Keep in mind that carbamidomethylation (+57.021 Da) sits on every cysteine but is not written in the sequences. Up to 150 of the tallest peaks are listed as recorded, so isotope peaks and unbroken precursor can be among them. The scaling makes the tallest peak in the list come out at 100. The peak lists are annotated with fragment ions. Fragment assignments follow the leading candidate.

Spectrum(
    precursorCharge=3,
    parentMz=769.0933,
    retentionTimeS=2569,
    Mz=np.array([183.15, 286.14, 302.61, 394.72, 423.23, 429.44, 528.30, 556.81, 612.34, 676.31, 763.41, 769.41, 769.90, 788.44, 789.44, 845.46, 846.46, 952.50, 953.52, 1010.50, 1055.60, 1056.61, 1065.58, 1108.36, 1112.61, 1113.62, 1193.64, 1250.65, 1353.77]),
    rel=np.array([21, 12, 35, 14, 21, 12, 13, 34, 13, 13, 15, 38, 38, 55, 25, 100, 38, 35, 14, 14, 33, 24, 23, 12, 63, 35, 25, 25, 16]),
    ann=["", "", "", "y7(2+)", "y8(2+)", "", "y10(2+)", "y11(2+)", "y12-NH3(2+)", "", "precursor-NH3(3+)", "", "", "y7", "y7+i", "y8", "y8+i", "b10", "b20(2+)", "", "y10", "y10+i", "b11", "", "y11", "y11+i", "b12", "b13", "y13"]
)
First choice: KPSVGAPVSELQGPIGPGFSRPK (confidence 90%)
Formula: C104H169N29O30 | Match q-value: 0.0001 | Order taken from the database: K1-E10, P14-I15, P17-S20, R21-K23

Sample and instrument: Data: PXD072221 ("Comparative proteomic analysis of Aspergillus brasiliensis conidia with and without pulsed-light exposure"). The sample comes from Aspergillus brasiliensis CBS 101740. Experimental condition: strain: CBS 101740; material: conidia; treatment: untreated control; dose: 0 J/cm2. The protein sample was treated with trypsin for digestion. Measurements were performed with Q Exactive HF as the instrument.